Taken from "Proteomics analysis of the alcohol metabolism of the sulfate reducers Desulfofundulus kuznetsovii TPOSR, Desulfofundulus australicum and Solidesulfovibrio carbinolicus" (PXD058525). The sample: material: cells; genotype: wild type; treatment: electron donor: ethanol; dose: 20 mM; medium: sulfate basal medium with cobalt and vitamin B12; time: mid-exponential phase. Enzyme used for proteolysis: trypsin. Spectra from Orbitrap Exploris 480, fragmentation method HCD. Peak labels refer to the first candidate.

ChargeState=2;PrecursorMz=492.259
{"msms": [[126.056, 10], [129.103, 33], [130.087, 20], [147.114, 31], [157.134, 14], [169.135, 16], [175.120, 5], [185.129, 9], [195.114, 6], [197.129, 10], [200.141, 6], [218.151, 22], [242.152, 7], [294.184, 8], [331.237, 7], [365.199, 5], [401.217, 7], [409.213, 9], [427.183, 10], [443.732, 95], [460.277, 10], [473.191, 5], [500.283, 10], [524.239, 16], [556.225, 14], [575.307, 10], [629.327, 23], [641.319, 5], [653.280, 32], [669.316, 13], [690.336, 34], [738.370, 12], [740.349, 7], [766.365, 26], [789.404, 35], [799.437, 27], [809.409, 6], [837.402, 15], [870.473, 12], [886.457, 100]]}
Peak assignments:
mz,ion
147.114,y1 +K
218.151,y2 +A
331.237,y3 +L
460.277,y4 +E
575.307,y5 +D
690.336,y6 +D
789.404,y7 +V
886.457,y8 +P
443.732,y8++
195.114,b2 +PP
294.184,b3 +V
409.213,b4 +D
524.239,b5 +D
653.280,b6 +E
766.365,b7 +L
837.402,b8 +A
129.103,y1-H2O
130.087,y1-NH3
200.141,y2-H2O
738.370,a7
809.409,a8
157.134,internal LA-CO
169.135,internal PV-CO
185.129,internal LA
197.129,internal PV
427.183,internal PVDD
473.191,internal DDEL
556.225,internal PVDDE
669.316,internal PVDDEL
Candidates: {"PPVDDELAK": "almost certain, 99%"}
Molecular formula: C43H70N10O16
Calculated mass: 982.4971 Da
Matched intensity: 84%
Bond coverage: 8 of 8
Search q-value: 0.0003
Protein: Trigger factor (tig, A0A4P6HLQ3)
Location: 248-256
Measured neutral mass: 982.503 Da